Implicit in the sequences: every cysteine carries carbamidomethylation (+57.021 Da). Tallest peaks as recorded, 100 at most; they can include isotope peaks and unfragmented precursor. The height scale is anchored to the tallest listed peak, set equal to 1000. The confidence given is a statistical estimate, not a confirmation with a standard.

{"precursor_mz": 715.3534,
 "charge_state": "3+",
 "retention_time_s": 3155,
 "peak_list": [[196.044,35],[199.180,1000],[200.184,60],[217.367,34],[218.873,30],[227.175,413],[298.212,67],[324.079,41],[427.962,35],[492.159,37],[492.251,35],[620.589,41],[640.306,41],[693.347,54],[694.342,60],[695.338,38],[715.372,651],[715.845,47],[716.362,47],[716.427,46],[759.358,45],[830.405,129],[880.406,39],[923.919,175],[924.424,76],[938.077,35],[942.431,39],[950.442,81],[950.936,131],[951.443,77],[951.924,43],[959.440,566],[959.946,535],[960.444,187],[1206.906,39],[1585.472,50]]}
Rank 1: LIASNEESDNKIHTTEQSK
Confidence: 90%
Calculated mass: 2143.0393 Da; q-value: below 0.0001; Residues whose order the peaks leave open: N5-E7, S8-D9, N10-I12, T14-K19
Peak assignments:
199.180	a2
959.440	b9
227.175	b2
960.444	b9 M+1
923.919	y16++
950.936	y17-NH3++
830.405	y7
950.442	y17-H2O++
951.443	y17-NH3++ M+1
924.424	y16++ M+1
298.212	b3
694.342	y12++
200.184	a2 M+1
693.347	y6
880.406	y15++

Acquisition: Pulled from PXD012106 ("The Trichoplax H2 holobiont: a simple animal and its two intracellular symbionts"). Source organism: Trichoplax sp. H2. Sample details: material: whole animals. The protein sample was treated with trypsin for digestion. These are HCD spectra acquired on Q Exactive.